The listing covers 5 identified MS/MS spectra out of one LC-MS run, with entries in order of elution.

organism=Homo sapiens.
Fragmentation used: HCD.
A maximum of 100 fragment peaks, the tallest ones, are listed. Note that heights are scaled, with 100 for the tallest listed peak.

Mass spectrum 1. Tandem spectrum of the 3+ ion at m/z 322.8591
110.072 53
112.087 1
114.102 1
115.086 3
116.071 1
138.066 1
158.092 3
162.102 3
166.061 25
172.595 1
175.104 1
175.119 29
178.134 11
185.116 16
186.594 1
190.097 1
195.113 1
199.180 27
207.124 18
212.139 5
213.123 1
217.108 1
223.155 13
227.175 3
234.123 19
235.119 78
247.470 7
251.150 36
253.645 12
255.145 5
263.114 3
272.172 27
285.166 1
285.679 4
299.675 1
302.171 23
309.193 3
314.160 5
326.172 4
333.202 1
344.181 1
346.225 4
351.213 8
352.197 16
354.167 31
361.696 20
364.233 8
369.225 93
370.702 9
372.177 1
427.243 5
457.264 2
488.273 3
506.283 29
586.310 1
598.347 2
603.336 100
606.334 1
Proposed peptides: {"LLHPHPPR": 0.99}
Measured neutral mass: 965.555 Da
Fragment assignments: 110.072 is imm H, 112.087 is imm R-17, 158.092 is y1-17, 175.119 is y1, 185.116 is y3^2, 195.113 is internal PP, 199.180 is a2, 207.124 is internal HP-28, 223.155 is internal LH-28, 227.175 is b2, 235.119 is internal HP, 247.470 is y6^3, 251.150 is internal LH, 253.645 is y4^2, 255.145 is y2-17, 272.172 is y2, 285.166 is y7^3, 299.675 is b5^2, 302.171 is y5^2, 346.225 is b3-18, 351.213 is y3-18, 352.197 is y3-17, 364.233 is b3, 369.225 is y3, 370.702 is y6^2, 372.177 is internal HPH, 427.243 is y7^2, 488.273 is y4-18, 506.283 is y4, 586.310 is y5-17, 598.347 is b5, 603.336 is y5

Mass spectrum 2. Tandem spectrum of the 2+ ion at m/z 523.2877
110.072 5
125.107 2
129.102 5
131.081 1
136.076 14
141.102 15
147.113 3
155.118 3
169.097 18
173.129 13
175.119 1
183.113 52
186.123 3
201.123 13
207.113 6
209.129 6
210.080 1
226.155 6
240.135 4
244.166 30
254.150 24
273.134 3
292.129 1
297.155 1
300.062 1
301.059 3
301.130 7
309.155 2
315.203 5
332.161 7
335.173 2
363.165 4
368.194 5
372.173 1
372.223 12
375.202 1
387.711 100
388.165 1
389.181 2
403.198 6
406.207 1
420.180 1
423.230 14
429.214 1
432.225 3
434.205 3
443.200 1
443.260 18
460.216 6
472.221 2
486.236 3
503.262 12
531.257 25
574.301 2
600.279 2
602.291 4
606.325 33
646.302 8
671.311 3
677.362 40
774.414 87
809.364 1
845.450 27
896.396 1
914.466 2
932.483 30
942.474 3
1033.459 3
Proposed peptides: {"LSAPAYAGAPK": 0.99}
Measured neutral mass: 1044.561 Da
Fragment assignments: 129.102 is y1-18, 136.076 is imm Y, 141.102 is internal AP-28, 147.113 is y1, 169.097 is internal AP, 173.129 is a2, 183.113 is b2-18, 201.123 is b2, 226.155 is y2-18, 240.135 is internal APA, 244.166 is y2, 254.150 is b3-18, 292.129 is internal YAG, 297.155 is internal AGAP, 315.203 is y3, 332.161 is internal PAY, 363.165 is internal AYAG, 372.223 is y4, 387.711 is y8^2, 403.198 is internal APAY, 423.230 is y9^2, 443.260 is y5, 460.216 is internal PAYAG, 531.257 is internal PAYAGA, 606.325 is y6, 677.362 is y7, 774.414 is y8, 845.450 is y9, 914.466 is y10-18, 932.483 is y10

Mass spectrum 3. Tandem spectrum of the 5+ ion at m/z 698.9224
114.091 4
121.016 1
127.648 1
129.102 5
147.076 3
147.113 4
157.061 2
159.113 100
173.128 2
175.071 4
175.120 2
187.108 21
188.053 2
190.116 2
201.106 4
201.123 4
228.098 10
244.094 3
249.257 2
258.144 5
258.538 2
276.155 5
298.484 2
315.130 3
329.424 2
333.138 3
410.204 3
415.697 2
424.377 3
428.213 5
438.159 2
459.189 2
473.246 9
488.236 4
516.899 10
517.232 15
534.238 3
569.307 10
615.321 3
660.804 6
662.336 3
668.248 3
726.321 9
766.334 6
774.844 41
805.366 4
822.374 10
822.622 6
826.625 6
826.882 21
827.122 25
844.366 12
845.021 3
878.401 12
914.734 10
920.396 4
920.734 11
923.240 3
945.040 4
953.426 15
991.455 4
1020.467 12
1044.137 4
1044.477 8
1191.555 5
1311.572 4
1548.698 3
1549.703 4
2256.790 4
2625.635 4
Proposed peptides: {"SVSSASLVEVHKSEENEEPMETDQNAKEEEK as its M+1 isotope": 0.85, "SVSSASLVEVHKSEEN[Deamidated]EEPMETDQNAKEEEK": 0.05}
Measured neutral mass: 3489.576 Da (M+1 peak)
Fragment assignments, taking the likeliest candidate: 129.102 is y1-18, 147.076 is internal SS-28, 147.113 is y1, 157.061 is internal SS-18, 159.113 is a2, 173.128 is internal SL-28, 175.071 is internal SS, 187.108 is b2, 201.123 is internal SL, 244.094 is internal EN, 258.144 is y2-18, 276.155 is y2, 333.138 is internal SSAS, 415.697 is y7-17^2, 459.189 is internal PMET, 488.236 is y8^2, 516.899 is y13^3, 517.232 is y13^3+i, 534.238 is y4, 660.804 is y11^2, 662.336 is y5, 726.321 is y12^2, 766.334 is y13-17^2, 774.844 is y13^2, 844.366 is y21^3, 920.396 is y23^3, 920.734 is y23^3+i, 953.426 is y24^3, 1191.555 is y10, 1548.698 is y13, 1549.703 is y13+i

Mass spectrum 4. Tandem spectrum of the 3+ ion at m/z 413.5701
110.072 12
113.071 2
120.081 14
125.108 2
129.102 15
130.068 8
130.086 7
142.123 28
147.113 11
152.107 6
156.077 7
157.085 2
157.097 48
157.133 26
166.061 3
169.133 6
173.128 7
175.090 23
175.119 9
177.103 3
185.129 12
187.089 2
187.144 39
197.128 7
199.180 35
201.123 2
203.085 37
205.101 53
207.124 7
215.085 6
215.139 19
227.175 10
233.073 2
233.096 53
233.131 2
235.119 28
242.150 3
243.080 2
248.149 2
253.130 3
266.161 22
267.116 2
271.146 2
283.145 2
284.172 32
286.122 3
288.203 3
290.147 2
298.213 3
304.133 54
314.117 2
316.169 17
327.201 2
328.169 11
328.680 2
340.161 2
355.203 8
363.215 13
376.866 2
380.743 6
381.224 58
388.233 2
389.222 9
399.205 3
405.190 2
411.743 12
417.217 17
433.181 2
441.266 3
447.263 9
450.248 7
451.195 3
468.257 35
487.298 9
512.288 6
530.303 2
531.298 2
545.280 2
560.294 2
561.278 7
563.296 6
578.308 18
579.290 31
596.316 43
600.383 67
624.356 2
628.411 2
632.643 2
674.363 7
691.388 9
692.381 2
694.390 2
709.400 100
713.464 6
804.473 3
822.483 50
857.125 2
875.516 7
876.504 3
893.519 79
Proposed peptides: {"ITMAILQSPHK": 0.99}
Measured neutral mass: 1237.688 Da
Fragment assignments: 110.072 is imm H, 129.102 is y1-18, 130.086 is y1-17, 147.113 is y1, 157.133 is internal AI-28, 175.090 is internal MA-28, 185.129 is internal AI, 187.144 is a2, 197.128 is b2-18, 199.180 is internal IL-28, 203.085 is internal MA, 205.101 is internal TM-28, 207.124 is internal PH-28, 215.085 is internal TM-18, 215.139 is b2, 227.175 is internal IL, 233.096 is internal TM, 235.119 is internal PH, 242.150 is internal LQ, 266.161 is y2-18, 284.172 is y2, 286.122 is internal TMA-18, 290.147 is y5-17^2, 298.213 is internal AIL, 304.133 is internal TMA, 316.169 is internal MAI, 328.169 is b3-18, 355.203 is y6^2, 363.215 is y3-18, 381.224 is y3, 389.222 is a4, 399.205 is b4-18, 411.743 is y7^2, 417.217 is b4, 447.263 is y8^2, 450.248 is y4-18, 468.257 is y4, 512.288 is b5-18, 530.303 is b5, 578.308 is y5-18, 579.290 is y5-17, 596.316 is y5, 691.388 is y6-18, 709.400 is y6, 804.473 is y7-18, 822.483 is y7, 875.516 is y8-18, 893.519 is y8

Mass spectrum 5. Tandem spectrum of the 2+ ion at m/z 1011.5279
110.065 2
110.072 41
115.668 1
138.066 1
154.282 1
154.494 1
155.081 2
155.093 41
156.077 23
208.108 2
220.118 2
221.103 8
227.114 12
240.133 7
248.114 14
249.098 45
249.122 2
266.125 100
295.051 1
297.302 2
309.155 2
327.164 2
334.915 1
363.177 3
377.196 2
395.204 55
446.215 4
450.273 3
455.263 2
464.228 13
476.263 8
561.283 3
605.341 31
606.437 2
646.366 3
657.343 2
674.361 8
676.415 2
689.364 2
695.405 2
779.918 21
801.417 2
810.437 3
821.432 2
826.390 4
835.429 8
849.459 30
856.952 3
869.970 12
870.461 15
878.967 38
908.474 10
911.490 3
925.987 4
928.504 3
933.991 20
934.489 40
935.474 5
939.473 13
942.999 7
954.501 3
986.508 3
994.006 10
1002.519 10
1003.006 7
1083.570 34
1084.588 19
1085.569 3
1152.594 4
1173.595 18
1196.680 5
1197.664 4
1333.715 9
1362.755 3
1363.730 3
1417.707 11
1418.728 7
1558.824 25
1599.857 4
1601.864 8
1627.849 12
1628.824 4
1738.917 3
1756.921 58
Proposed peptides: {"HQPTPGAHLPHPFPLPAAH": 0.99}
Measured neutral mass: 2021.041 Da
Fragment assignments: 110.072 is imm H, 138.066 is y1-18, 155.081 is internal PG, 156.077 is y1, 227.114 is y2, 240.133 is internal PAA, 248.114 is b2-18, 249.098 is b2-17, 266.125 is b2, 309.155 is internal QPT-18, 327.164 is internal QPT, 363.177 is b3, 395.204 is y4, 446.215 is b4-18, 450.273 is internal PLPAA, 455.263 is internal PFPL, 464.228 is b4, 476.263 is internal PGAHL, 561.283 is b5, 605.341 is y6, 779.918 is y15^2, 821.432 is y16-18^2, 826.390 is b8, 849.459 is y8, 869.970 is y17-18^2, 878.967 is y17^2, 911.490 is a9, 933.991 is b18^2, 934.489 is y18-17^2, 939.473 is b9, 942.999 is y18^2, 986.508 is y9, 1002.519 is precursor-18^2, 1003.006 is precursor-17^2, 1083.570 is y10, 1173.595 is b11, 1333.715 is y12, 1417.707 is b13, 1558.824 is y15, 1599.857 is a15, 1627.849 is b15, 1738.917 is y17-18, 1756.921 is y17